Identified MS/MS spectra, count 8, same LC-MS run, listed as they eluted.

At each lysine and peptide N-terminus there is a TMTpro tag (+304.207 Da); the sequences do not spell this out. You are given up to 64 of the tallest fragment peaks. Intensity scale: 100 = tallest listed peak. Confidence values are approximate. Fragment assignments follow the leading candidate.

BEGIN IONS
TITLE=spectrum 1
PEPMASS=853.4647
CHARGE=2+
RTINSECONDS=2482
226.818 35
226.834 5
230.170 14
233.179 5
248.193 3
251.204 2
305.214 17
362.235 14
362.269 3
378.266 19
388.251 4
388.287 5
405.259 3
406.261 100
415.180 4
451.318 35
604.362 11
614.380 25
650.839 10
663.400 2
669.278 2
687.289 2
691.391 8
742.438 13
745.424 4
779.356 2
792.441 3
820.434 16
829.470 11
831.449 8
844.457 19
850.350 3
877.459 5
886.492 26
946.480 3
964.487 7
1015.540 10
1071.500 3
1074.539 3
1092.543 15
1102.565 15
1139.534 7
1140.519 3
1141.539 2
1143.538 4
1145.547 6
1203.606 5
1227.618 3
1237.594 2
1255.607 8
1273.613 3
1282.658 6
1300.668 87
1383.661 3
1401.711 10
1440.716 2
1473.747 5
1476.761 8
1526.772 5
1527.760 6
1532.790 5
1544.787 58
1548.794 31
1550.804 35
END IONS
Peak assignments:
| m/z | ion |
|---|---|
| 451.318 | y1 +K |
| 614.380 | y2 +Y |
| 742.438 | y3 +Q |
| 829.470 | y4 +S |
| 886.492 | y5 +G |
| 1015.540 | y6 +E |
| 1102.565 | y7 +S |
| 1203.606 | y8 +T |
| 1300.668 | y9 +P |
| 650.839 | y9++ |
| 406.261 | b1 +T |
| 604.362 | b3 +PT |
| 691.391 | b4 +S |
| 820.434 | b5 +E |
| 877.459 | b6 +G |
| 964.487 | b7 +S |
| 1092.543 | b8 +Q |
| 1255.607 | b9 +Y |
| 1282.658 | y9-H2O |
| 946.480 | b7-H2O |
| 1074.539 | b8-H2O |
| 1237.594 | b9-H2O |
| 378.266 | a1 |
| 663.400 | a4 |
| 792.441 | a5 |
| 1227.618 | a9 |
| 844.457 | parent-H2O++ |
| 415.180 | internal-PTSE |
| 305.214 | whole tag |
Suggested sequence: TPTSEGSQYK
Confidence: 99%
Error: -1.8 ppm
Matched intensity: 61%
Organism: Bdellovibrio bacteriovorus

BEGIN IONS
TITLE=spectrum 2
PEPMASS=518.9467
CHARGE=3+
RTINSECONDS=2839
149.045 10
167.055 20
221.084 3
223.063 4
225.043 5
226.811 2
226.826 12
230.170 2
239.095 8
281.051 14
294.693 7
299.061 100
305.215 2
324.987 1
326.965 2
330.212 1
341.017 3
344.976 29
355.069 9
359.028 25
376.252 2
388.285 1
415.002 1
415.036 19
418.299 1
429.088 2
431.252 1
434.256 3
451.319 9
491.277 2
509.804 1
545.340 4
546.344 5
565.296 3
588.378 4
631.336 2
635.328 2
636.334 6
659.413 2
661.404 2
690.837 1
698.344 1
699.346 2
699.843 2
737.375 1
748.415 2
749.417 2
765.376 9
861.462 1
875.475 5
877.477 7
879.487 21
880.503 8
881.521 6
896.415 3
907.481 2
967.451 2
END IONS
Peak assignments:
| m/z | ion |
|---|---|
| 451.319 | y1 +K |
| 588.378 | y2 +H |
| 294.693 | y2++ |
| 659.413 | y3 +A |
| 330.212 | y3++ |
| 434.256 | b1 +E |
| 565.296 | b2 +M |
| 636.334 | b3 +A |
| 765.376 | b4 +E |
| 896.415 | b5 +M |
| 967.451 | b6 +A |
| 305.215 | whole tag |
Suggested sequence: EMAEMAHK
Confidence: 90%
Error: -0.5 ppm
Matched intensity: 12%
Organism: Bdellovibrio bacteriovorus

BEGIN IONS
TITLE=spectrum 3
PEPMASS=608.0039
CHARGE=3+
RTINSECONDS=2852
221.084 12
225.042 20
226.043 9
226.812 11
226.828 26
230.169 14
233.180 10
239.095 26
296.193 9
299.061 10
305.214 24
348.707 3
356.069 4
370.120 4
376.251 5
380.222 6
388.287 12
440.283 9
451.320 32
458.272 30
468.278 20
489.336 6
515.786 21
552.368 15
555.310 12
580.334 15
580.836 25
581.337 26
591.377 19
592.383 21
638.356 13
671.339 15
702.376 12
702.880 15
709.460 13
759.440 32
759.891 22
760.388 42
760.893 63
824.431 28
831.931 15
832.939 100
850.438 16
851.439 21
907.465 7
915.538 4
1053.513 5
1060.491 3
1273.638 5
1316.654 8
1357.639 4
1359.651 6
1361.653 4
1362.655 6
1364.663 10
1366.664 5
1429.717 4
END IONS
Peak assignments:
| m/z | ion |
|---|---|
| 759.440 | y7 |
| 380.222 | y7++ |
| 915.538 | y8 +R |
| 458.272 | y8++ |
| 515.786 | y9++ +D |
| 376.251 | b1 +A |
| 489.336 | b2 +I |
| 907.465 | b6 |
| 1316.654 | y12-NH3 |
| 1429.717 | y13-NH3 |
| 305.214 | whole tag |
Suggested sequence: AISSEDRPSLTVSR
Confidence: 90%
Error: -1.0 ppm
Matched intensity: 16%
Organism: Bdellovibrio bacteriovorus

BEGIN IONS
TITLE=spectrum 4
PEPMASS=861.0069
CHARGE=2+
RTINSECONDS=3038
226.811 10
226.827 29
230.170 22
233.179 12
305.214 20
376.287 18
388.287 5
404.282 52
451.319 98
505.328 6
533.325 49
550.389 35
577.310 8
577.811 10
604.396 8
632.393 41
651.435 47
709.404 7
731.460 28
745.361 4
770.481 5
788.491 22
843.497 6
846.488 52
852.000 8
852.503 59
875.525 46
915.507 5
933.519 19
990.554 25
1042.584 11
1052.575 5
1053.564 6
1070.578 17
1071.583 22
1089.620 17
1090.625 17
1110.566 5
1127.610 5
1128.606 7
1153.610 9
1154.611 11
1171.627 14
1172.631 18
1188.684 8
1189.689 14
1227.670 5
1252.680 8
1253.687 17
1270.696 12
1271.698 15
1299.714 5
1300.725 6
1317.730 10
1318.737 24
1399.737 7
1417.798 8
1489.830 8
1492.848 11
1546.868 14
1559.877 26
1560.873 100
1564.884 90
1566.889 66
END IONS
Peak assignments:
| m/z | ion |
|---|---|
| 451.319 | y1 +K |
| 550.389 | y2 +V |
| 651.435 | y3 +T |
| 788.491 | y4 +H |
| 875.525 | y5 +S |
| 990.554 | y6 +D |
| 1089.620 | y7 +V |
| 1188.684 | y8 +V |
| 1317.730 | y9 +E |
| 404.282 | b1 +V |
| 533.325 | b2 +E |
| 632.393 | b3 +V |
| 731.460 | b4 +V |
| 846.488 | b5 +D |
| 933.519 | b6 +S |
| 1070.578 | b7 +H |
| 1171.627 | b8 +T |
| 1270.696 | b9 +V |
| 770.481 | y4-H2O |
| 1299.714 | y9-H2O |
| 915.507 | b6-H2O |
| 1052.575 | b7-H2O |
| 1153.610 | b8-H2O |
| 577.310 | b8-H2O++ |
| 1252.680 | b9-H2O |
| 376.287 | a1 |
| 505.328 | a2 |
| 604.396 | a3 |
| 1042.584 | a7 |
| 852.000 | parent-H2O++ |
| 305.214 | whole tag |
| 577.811 | b8-H2O++ M+1 |
| 1071.583 | b7 M+1 |
| 1090.625 | y7 M+1 |
| 1154.611 | b8-H2O M+1 |
| 1172.631 | b8 M+1 |
| 1271.698 | b9 M+1 |
| 1300.725 | y9-H2O M+1 |
Suggested sequence: VEVVDSHTVK
Confidence: 99%
Error: -1.4 ppm
Matched intensity: 59%
Organism: Bdellovibrio bacteriovorus

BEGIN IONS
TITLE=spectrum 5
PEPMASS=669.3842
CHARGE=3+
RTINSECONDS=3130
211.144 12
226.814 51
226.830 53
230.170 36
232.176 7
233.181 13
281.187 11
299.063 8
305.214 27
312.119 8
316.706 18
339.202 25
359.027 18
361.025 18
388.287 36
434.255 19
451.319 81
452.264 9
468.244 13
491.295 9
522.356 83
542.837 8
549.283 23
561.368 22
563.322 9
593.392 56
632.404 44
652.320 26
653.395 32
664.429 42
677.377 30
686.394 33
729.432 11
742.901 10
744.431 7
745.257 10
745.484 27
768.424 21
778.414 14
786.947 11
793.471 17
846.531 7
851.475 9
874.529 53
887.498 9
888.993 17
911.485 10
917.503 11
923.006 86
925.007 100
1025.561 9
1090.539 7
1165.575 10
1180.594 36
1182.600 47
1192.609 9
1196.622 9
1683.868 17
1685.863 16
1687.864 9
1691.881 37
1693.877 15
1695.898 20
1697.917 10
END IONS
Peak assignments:
| m/z | ion |
|---|---|
| 451.319 | y1 +K |
| 522.356 | y2 +A |
| 653.395 | y3 +M |
| 768.424 | y4 +D |
| 1025.561 | y7 +SGI |
| 729.432 | y8++ +K |
| 786.947 | y9++ +D |
| 434.255 | b1 +E |
| 549.283 | b2 +D |
| 491.295 | b3++ +K |
| 563.322 | b5++ +SG |
| 677.377 | b7++ +ID |
| 742.901 | b8++ +M |
| 778.414 | b9++ +A |
| 305.214 | whole tag |
Suggested sequence: EDKSGIDMAK
Confidence: 99%
Error: -1.4 ppm
Matched intensity: 25%
Organism: Bdellovibrio bacteriovorus

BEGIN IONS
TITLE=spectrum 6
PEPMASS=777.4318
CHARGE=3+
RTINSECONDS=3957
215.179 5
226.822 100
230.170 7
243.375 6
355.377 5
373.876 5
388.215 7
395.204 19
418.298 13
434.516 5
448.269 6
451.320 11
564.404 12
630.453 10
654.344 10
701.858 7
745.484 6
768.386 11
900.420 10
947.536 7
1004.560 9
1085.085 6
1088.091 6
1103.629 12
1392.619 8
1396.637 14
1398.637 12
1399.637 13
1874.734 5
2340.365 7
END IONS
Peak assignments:
| m/z | ion |
|---|---|
| 451.320 | y1 +K |
| 564.404 | y2 +L |
| 418.298 | b1 +I |
| 630.453 | b3 +VI |
| 947.536 | b6 +SDD |
| 1004.560 | b7 +G |
| 1103.629 | b8 +V |
| 448.269 | y5-H2O++ |
Suggested sequence: IVISDDGVQDAHPDLK
Confidence: 90%
Error: -1.7 ppm
Matched intensity: 22%
Organism: Bdellovibrio bacteriovorus

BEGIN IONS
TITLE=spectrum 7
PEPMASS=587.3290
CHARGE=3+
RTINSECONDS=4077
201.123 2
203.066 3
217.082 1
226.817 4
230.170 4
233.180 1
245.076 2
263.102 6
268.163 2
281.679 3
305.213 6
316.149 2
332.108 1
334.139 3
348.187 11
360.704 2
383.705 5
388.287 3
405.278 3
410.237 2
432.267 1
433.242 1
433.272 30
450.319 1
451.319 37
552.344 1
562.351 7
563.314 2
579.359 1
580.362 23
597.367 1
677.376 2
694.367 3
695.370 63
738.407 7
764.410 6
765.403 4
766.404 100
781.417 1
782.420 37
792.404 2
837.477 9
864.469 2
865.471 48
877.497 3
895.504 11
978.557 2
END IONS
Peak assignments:
| m/z | ion |
|---|---|
| 451.319 | y1 +K |
| 580.362 | y2 +E |
| 782.420 | y4 +SD |
| 895.504 | y5 +L |
| 433.272 | b1 +Q |
| 695.370 | b3 +FD |
| 766.404 | b4 +A |
| 865.471 | b5 +V |
| 978.557 | b6 +L |
| 562.351 | y2-H2O |
| 281.679 | y2-H2O++ |
| 677.376 | y3-H2O |
| 764.410 | y4-H2O |
| 877.497 | y5-H2O |
| 563.314 | b2-NH3 |
| 405.278 | a1 |
| 552.344 | a2 |
| 738.407 | a4 |
| 837.477 | a5 |
| 201.123 | internal-LS |
| 203.066 | internal-SD |
| 217.082 | internal-DE-CO |
| 245.076 | internal-DE |
| 263.102 | internal-FD |
| 316.149 | internal-LSD |
| 332.108 | internal-SDE |
| 334.139 | internal-FDA |
| 305.213 | whole tag |
Suggested sequence: QFDAVLSDEK
Confidence: 99%
Error: +0.1 ppm
Matched intensity: 89%
Organism: Bdellovibrio bacteriovorus

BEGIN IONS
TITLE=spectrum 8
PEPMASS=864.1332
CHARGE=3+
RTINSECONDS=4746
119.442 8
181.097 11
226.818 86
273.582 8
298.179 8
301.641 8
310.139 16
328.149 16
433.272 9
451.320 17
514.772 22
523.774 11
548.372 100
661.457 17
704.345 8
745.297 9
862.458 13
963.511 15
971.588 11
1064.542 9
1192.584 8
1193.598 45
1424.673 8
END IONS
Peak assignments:
| m/z | ion |
|---|---|
| 451.320 | y1 +K |
| 548.372 | y2 +P |
| 661.457 | y3 +L |
| 971.588 | y5 +FY |
| 433.272 | b1 +Q |
| 862.458 | b6 |
| 963.511 | b7 +T |
| 1193.598 | b9 +TE |
| 310.139 | internal-TEP-H2O |
| 328.149 | internal-TEP |
Suggested sequence: QADTAATTEPTEVFYLPK
Confidence: 99%
Error: -1.8 ppm
Matched intensity: 56%
Organism: Bdellovibrio bacteriovorus

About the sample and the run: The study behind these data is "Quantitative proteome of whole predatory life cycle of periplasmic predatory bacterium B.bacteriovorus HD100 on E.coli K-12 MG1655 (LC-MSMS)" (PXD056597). The sample derives from Bdellovibrio bacteriovorus HD100. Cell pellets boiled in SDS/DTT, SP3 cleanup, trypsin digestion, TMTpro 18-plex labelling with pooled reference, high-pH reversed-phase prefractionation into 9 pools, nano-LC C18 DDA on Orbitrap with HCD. The protease here was trypsin. Data were collected on Orbitrap Fusion Lumos.